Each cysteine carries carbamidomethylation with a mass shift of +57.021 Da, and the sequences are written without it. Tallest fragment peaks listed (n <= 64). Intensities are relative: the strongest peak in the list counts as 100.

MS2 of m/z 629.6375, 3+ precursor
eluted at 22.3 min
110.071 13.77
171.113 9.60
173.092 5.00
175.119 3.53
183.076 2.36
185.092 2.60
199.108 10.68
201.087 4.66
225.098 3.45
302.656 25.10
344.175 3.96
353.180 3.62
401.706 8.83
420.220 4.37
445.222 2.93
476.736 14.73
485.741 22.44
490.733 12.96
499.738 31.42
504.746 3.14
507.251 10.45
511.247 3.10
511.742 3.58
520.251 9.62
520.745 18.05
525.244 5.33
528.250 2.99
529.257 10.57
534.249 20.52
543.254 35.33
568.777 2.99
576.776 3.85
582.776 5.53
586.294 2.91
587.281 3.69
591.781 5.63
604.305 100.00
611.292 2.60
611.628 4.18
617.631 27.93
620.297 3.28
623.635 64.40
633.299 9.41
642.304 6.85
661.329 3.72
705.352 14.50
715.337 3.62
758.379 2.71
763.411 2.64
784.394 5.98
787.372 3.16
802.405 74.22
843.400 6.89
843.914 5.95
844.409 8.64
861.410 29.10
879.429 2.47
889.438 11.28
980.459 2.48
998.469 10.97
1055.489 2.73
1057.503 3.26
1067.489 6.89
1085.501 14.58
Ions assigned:
  110.071 immonium H
  171.113 int. PT-CO
  173.092 a2+
  175.119 y1+
  183.076 b2-H2O+
  185.092 int. SP
  199.108 int. PT
  201.087 b2+
  225.098 int. HS
  302.656 y6++
  344.175 y7-H2O++
  353.180 y7++
  401.706 y8++
  420.220 y4+
  445.222 y9++
  490.733 b8-H2O++
  499.738 b8++
  504.746 y10-H2O++
  507.251 y5+
  534.249 b9-H2O++
  543.254 b9++
  582.776 b10-H2O++
  586.294 y6-H2O+
  587.281 y6-NH3+
  591.781 b10++
  604.305 y6+
  623.635 precursor-H2O+++
  633.299 b11-H2O++
  642.304 b11++
  705.352 y7+
  784.394 y8-H2O+
  787.372 y14++
  802.405 y8+
  843.400 b7-H2O+
  843.914 y15++
  844.409 y15++ isotope
  861.410 b7+
  879.429 y16++
  889.438 y9+
  980.459 b8-H2O+
  998.469 b8+
  1057.503 a9+
  1067.489 b9-H2O+
  1085.501 b9+
Possible sequences:
* EALERFDHSPTPSASSR, probability 0.99
Intensity explained: 80%
Observed mass: 1885.891 Da
Order not fixed by the main ion series: E4-D7, A14-S16

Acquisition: Recorded for this sample: run type: standard. Spectra were acquired by HCD fragmentation. These are synthetic peptides, not a digest.